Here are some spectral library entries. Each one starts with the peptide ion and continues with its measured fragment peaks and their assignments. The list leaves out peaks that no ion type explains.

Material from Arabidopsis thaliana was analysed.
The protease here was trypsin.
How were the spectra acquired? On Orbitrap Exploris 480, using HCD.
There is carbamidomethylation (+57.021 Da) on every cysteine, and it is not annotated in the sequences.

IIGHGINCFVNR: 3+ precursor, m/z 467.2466
(120.079 100) imm. F
(687.391 76) b7-H2O
(219.146 64) internal FV-CO
(388.224 37) y3
(979.460 33) y8
(195.085 29) internal GH
(175.116 26) y1
(199.177 25) a2
(535.290 25) y4
(247.141 20) internal FV
(289.158 17) y2
(558.761 13) y9 2+
(695.320 12) y5
(167.091 11) internal GH-CO
(133.041 10) imm. C(cam)
(272.132 10) y2-NH3
(158.093 9) y1-NH3
(587.281 8) y10 2+
(809.374 7) y6
(705.389 7) b7
(252.105 7) internal GHG
(308.166 6) internal IGH
(365.189 5) internal IGHG
How sure: firm